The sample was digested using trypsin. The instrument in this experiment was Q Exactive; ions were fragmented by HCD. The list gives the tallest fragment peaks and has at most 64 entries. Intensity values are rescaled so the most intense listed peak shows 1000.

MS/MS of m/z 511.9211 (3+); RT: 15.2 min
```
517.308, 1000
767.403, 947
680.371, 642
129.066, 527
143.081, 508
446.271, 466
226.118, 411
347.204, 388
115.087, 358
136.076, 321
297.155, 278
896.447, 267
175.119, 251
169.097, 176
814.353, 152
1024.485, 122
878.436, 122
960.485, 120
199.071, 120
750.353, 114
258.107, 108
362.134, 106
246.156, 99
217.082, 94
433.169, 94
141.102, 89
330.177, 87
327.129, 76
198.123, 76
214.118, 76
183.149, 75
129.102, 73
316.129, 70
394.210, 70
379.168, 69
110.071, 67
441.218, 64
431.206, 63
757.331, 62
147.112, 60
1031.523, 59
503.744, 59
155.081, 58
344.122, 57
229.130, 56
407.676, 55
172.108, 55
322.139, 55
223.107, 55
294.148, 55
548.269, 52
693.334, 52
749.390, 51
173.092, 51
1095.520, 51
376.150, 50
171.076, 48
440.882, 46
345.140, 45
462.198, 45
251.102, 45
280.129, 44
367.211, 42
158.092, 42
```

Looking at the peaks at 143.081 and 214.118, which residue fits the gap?
Measured gap 71.037 versus residue mass 71.037: a match to alanine (A).

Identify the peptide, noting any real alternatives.
AAAPQAPLGPNDHM[+15.9949]K
Match confidence: 0.99

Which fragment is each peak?
143.08 [b2]; 115.09 [a2]; 814.35 [y7]; 1024.49 [y9]; 960.49 [y9-CH4SO]; 750.35 [y7-CH4SO]; 214.12 [b3]; 129.10 [y1-H2O]; 379.17 [y6++]; 110.07 [immonium H]; 441.22 [y12+++ 13C]; 431.21 [y3]; 757.33 [y6]; 147.11 [y1]; 1031.52 [y10-CH4SO]; 503.74 [y9-H2O++]; 407.68 [y7++]; 294.15 [y2]; 548.27 [y10++]; 693.33 [y6-CH4SO]; 1095.52 [y10]; 440.88 [y12+++]; 367.21 [y3-CH4SO]